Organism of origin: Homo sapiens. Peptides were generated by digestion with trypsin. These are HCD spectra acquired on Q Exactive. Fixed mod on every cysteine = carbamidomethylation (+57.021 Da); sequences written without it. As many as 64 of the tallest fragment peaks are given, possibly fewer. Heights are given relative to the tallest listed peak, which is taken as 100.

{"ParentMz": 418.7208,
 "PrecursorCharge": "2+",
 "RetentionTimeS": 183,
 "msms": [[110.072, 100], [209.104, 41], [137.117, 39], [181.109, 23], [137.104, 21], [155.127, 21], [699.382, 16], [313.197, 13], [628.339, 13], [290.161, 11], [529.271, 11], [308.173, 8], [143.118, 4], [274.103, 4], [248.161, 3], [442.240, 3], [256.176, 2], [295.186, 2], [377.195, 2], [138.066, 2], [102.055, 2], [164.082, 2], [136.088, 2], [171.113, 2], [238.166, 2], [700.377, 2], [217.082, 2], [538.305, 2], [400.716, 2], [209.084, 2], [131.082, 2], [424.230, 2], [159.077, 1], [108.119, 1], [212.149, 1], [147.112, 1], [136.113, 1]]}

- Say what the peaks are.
  y1 +K(+8) at 155.127 | y2 +T at 256.176 | y3 +G at 313.197 | y4 +E at 442.240 | y5 +S at 529.271 | y6 +V at 628.339 | y7 +A at 699.382 | b2 +HA at 209.104 | b3 +V at 308.173 | y1-H2O at 137.117 | y2-H2O at 238.166 | y3-H2O at 295.186 | y4-H2O at 424.230 | b3-H2O at 290.161 | b4-H2O at 377.195 | a2 at 181.109 | int(GT-CO) at 131.082 | int(AV-CO) at 143.118 | int(GT) at 159.077 | int(AV) at 171.113 | int(SE) at 217.082 | int(SEG) at 274.103 | immonium E at 102.055 | immonium H at 110.072

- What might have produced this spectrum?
  HAVSEGTK(+8) - 0.99

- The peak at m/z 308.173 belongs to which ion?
  You are looking at b3 at m/z 308.173, which corresponds to the first 3 residues (HAV), charge 1+.

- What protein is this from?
  Histone H2B type 3-B (H2BC26, Q8N257), residues 110 to 117 (other genes whose proteins hold it: 15).

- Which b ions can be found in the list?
  b2 and b3.

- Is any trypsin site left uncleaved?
  No, none.